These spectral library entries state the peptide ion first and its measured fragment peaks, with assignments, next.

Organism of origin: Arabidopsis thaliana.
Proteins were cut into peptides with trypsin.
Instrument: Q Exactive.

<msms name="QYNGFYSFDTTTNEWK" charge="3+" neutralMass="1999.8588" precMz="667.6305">
<masses>120.082 136.077 333.194 446.171 677.330 994.452 879.425 778.378 207.114 247.109 807.450 593.243 548.220 576.291 389.148 244.094 147.113 592.258 235.109 130.087 976.443 159.092 263.104 610.264 319.142 603.359 129.103 565.246 444.225 274.121 414.200 437.185 350.134 216.099 345.141 251.103 743.456 264.135 447.166 824.334 564.262 292.131 662.266 246.125 463.196 1141.517 920.527 462.236 755.315 185.093 233.094 842.346 421.679 1123.510 559.254 547.235 275.105 445.185 645.258 756.307 359.030 430.173 594.239 582.268</masses>
<heights>1.000 0.527 0.250 0.246 0.242 0.237 0.215 0.201 0.199 0.155 0.136 0.127 0.122 0.122 0.119 0.117 0.114 0.110 0.108 0.102 0.099 0.098 0.098 0.094 0.091 0.091 0.091 0.080 0.077 0.076 0.076 0.073 0.071 0.070 0.069 0.068 0.067 0.062 0.061 0.060 0.060 0.058 0.056 0.055 0.055 0.054 0.053 0.052 0.049 0.048 0.047 0.047 0.045 0.044 0.043 0.043 0.042 0.042 0.040 0.040 0.040 0.039 0.039 0.038</heights>
<ann>"immonium F" "immonium Y" "y(2)+" "b(4)-NH3+" "y(5)+" "y(8)+" "y(7)+" "y(6)+" "internal SF-CO" "" "" "b(5)-NH3+" "" "" "b(3)-NH3+" "internal NE" "y(1)+" "b(5)-H2O+" "internal SF" "y(1)-NH3+" "y(8)-H2O+" "immonium W" "internal FD" "b(5)+" "internal NGF" "" "y(1)-H2O+" "" "y(3)-H2O+" "b(2)-H2O+" "" "" "internal SFD" "internal TN" "internal TNE" "internal YS" "" "a(2)+" "" "" "" "b(2)+" "" "" "b(4)+" "y(9)+" "" "y(3)+" "b(6)-H2O+" "" "internal YS-H2O" "b(7)-H2O+" "" "y(9)-H2O+" "y(4)-NH3+" "" "b(2)-NH3+" "b(4)-H2O+" "" "b(6)-NH3+" "" "internal NEW" "" "a(5)+"</ann>
</msms>
How sure: very high